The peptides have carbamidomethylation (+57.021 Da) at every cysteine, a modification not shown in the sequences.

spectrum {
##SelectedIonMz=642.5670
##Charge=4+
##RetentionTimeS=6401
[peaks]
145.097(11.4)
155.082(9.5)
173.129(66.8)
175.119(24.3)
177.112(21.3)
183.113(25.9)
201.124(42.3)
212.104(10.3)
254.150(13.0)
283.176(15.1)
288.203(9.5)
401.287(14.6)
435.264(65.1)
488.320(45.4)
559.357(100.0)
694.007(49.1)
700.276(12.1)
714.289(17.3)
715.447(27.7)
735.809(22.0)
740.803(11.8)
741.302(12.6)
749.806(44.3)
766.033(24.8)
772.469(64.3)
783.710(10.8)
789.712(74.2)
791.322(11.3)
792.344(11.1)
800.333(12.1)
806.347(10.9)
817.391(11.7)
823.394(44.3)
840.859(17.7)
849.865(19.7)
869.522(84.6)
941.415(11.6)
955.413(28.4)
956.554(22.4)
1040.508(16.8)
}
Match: VTASEPLETMGSEGALSPGGVASLLR plus a potassium ion in place of a proton (+37.956 Da), site not determined (40%)
Neutral mass: 2566.239 Da
Ions assigned: 559.36 y5 | 869.52 y9 | 173.13 a2 | 435.26 y9++ | 772.47 y8 | 488.32 y4 | 201.12 b2 | 715.45 y7 | 183.11 b2-H2O | 175.12 y1 | 956.55 y10 | 1040.51 y21++ | 401.29 y3 | 254.15 b3-H2O | 212.10 internal PGG | 155.08 internal PG | 288.20 y2

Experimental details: The biological material was derived from Mus musculus. The study tests how amyloid pathology in the 5xFAD Alzheimer's disease mouse model changes the cerebrospinal fluid proteome, using an improved CSF collection method. CSF from 7-month-old 5xFAD mice and wild-type littermates (n = 5 each) was analysed by label-free LC-MS/MS with both data-dependent and data-independent acquisition. Recorded for this sample: material: cerebrospinal fluid. Proteins were subjected to digestion with trypsin. The instrument in this experiment was Q Exactive HF; ions were fragmented by HCD.